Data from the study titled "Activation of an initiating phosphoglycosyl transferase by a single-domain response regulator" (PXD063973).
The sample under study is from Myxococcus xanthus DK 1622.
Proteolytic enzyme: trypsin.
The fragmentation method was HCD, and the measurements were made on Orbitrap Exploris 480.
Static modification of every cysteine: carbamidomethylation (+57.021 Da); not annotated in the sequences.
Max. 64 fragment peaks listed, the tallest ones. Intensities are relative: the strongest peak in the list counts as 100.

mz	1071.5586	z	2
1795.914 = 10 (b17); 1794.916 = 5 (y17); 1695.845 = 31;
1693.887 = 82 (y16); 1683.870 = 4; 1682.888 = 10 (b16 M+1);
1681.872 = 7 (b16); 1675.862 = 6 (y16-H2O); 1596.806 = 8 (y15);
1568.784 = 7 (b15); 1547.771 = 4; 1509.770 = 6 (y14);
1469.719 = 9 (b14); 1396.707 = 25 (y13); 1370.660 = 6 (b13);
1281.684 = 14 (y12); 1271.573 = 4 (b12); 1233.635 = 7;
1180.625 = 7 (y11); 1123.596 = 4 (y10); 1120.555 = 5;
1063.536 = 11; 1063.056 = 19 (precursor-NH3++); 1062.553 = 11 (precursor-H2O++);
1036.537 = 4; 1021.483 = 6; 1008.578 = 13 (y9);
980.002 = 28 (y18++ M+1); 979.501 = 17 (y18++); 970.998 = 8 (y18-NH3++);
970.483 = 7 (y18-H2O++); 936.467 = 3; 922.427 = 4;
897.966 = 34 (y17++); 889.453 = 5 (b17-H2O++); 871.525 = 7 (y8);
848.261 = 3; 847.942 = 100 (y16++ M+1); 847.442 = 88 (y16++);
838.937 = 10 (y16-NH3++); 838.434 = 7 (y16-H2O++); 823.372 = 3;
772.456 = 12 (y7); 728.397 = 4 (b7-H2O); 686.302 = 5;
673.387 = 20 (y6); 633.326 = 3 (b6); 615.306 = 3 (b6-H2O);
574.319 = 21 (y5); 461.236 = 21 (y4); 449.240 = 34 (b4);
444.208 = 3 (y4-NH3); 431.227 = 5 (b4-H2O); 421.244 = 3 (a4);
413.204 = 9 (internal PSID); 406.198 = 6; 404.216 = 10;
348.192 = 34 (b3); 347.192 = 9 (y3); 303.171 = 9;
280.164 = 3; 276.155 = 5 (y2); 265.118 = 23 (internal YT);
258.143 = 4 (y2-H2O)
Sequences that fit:
1) AIYTPSIDTGDHVVVINAEK	99%
Molecular formula: C95H152N24O32; Intensity explained: 87%; Backbone bonds with an ion: 17 of 19; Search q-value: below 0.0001; Protein's organism: Myxococcus xanthus; Order not shown by the fragments: A1-I2, E19-K20